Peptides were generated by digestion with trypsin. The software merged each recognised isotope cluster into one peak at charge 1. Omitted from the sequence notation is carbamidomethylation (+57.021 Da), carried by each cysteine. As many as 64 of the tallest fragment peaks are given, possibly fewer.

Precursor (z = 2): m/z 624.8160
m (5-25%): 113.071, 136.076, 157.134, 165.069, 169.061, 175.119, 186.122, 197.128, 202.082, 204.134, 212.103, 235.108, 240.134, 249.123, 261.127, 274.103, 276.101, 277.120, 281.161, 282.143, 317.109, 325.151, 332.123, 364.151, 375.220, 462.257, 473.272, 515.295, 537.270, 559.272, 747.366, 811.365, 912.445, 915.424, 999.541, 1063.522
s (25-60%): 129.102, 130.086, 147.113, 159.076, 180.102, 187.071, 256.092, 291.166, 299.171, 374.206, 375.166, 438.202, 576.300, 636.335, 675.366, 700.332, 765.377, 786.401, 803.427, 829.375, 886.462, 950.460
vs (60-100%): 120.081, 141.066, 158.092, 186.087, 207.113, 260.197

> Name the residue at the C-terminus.
Lysine, i.e. K.

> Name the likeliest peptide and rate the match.
NALM(+15.99)QVNSDLK [firm, 99%]

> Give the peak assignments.
  158.09 a2
  186.09 b2
  260.20 y2
  299.17 b3
  147.11 y1
  129.10 y1-H2O
  886.46 y8-CH4SO
  576.30 y5
  675.37 y6
  803.43 y7
  950.46 y8
  786.40 y7-NH3
  130.09 y1-NH3
  282.14 b3-NH3
  999.54 y9-CH4SO
  462.26 y4
  281.16 b3-H2O
  317.11 internal NSD
  375.22 y3
  169.06 b2-NH3
  559.27 y5-NH3

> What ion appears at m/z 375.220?
Identity of m/z 375.220: y3 - the last 3 residues (DLK), charge 1+.